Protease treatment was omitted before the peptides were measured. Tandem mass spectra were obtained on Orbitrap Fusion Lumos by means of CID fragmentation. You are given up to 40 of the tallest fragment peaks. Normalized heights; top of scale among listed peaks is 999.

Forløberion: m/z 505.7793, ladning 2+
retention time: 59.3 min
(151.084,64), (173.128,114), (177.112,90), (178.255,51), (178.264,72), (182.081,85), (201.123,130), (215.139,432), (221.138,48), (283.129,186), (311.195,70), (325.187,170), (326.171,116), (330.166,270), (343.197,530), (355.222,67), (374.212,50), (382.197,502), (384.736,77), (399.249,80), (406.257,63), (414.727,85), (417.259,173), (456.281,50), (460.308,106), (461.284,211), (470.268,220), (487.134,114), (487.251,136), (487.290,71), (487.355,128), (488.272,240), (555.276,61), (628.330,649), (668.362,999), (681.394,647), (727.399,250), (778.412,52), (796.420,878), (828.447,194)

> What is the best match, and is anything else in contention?
SLEPQIQPV [99%]

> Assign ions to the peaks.
m/z 668.362: b6
m/z 796.420: b7
m/z 681.394: y6
m/z 343.197: y3
m/z 215.139: y2
m/z 330.166: b3
m/z 325.187: y3-H2O
m/z 201.123: b2
m/z 326.171: y3-NH3
m/z 173.128: a2
m/z 555.276: b5
m/z 778.412: b7-H2O
m/z 456.281: y4